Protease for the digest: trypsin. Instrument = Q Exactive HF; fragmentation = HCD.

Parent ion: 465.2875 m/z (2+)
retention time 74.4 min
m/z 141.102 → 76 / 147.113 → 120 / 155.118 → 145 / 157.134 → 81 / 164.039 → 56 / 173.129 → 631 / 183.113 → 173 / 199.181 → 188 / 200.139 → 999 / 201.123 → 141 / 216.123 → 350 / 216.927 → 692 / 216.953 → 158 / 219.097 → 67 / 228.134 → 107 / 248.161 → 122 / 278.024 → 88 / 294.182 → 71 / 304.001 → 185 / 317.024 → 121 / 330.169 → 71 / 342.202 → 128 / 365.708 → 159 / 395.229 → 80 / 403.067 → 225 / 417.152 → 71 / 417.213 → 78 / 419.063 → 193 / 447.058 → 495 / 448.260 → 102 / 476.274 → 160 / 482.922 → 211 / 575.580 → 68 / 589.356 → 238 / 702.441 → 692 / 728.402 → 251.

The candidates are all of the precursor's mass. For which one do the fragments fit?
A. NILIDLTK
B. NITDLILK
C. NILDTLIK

Select A (NILIDLTK). Compare the matched b and y ions: 6 for A, 3 for B and 4 for C.

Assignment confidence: 0.98
Ion assignments: [(147.113, "y_1 +K"), (248.161, "y_2 +T"), (476.274, "y_4 +DL"), (589.356, "y_5 +I"), (702.441, "y_6 +L"), (228.134, "b_2 +NI"), (200.139, "a_2"), (330.169, "int DLT"), (342.202, "int LID")]